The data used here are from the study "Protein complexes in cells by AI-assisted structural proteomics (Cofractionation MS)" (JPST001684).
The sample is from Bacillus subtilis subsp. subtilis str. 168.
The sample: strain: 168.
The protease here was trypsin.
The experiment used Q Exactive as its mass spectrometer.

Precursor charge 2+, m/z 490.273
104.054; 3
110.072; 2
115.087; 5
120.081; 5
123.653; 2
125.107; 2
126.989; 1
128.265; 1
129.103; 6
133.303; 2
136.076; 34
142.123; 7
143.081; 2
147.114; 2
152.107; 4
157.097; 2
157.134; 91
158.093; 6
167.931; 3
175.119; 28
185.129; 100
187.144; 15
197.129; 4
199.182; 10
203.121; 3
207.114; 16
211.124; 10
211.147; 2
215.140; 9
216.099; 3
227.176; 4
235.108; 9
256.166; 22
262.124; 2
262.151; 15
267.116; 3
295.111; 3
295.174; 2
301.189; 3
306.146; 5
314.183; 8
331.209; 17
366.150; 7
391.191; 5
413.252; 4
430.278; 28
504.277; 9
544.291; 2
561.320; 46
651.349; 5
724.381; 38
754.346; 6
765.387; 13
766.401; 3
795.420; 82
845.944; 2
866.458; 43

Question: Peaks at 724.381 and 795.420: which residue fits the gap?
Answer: The peaks are 71.039 apart, matching alanine (A) with residue mass 71.037.

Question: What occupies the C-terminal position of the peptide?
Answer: Arginine, written R.

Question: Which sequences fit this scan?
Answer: {"LAAYMVGVR": "99%"}

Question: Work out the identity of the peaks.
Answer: 175.119 [y(1)]; 331.209 [y(3)]; 430.278 [y(4)]; 561.320 [y(5)]; 724.381 [y(6)]; 795.420 [y(7)]; 866.458 [y(8)]; 185.129 [b(2)]; 256.166 [b(3)]; 158.093 [y(1)-NH3]; 314.183 [y(3)-NH3]; 413.252 [y(4)-NH3]; 544.291 [y(5)-NH3]; 157.134 [a(2)]; 115.087 [AA-CO internal]; 129.103 [VG-CO internal]; 143.081 [AA internal]; 157.097 [VG internal]; 207.114 [AY-CO internal]; 235.108 [AY internal]; 267.116 [YM-CO internal]; 295.111 [YM internal]; 306.146 [AAY internal]; 366.150 [AYM internal]; 104.054 [imm M]; 136.076 [imm Y]